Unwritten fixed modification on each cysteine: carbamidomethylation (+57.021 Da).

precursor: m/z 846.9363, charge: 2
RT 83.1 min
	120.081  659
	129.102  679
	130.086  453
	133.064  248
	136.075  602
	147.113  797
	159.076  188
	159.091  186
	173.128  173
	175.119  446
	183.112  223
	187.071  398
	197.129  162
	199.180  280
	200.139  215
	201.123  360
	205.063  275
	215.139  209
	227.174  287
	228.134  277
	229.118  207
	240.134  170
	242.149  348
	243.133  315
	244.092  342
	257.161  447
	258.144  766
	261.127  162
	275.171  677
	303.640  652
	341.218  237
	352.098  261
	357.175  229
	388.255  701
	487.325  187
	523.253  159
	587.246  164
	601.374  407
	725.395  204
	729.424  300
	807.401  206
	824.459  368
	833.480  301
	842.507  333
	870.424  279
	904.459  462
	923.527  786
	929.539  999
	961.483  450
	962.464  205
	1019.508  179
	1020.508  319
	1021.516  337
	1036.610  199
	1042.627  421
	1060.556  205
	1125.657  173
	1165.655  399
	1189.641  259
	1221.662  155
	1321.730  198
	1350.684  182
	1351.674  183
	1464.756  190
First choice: GELGM(ox)M(ox)LSLQNVIQK, probability 0.98
Modified residues: oxidation on M5 and oxidation on M6 | Molecular formula: C71H125N19O24S2 | Monoisotopic mass: 1691.8586 Da | Precursor mass error: -0.3 ppm | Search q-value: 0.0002 | Measured neutral mass: 1691.858 Da | Order not fixed by the main ion series: G1-E2, L3-G4, Q10-N11
Fragment assignments: y8 = 929.539, y1 = 147.113, y2-NH3 = 258.144, y3 = 388.255, y1-H2O = 129.102, y2 = 275.171, y1-NH3 = 130.086, y2-H2O = 257.161, y9 = 1042.627, b2 = 187.071, y7 = 842.507, y6 = 729.424, int. GM(ox)M(ox) = 352.098, int. VIQ = 341.218, b4 = 357.175, a2 = 159.076, y4 = 487.325, y10-CH4SO = 1125.657, b6-CH4SO = 587.246

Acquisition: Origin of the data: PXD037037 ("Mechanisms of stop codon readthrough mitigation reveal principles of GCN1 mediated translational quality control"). Organisms in this study: Caenorhabditis elegans and Homo sapiens. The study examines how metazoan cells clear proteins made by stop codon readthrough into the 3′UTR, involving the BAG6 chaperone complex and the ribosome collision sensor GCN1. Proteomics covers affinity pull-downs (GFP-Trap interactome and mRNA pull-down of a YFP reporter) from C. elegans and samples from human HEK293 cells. Cleaved with trypsin. Note that the data were acquired on Q Exactive HF with HCD fragmentation.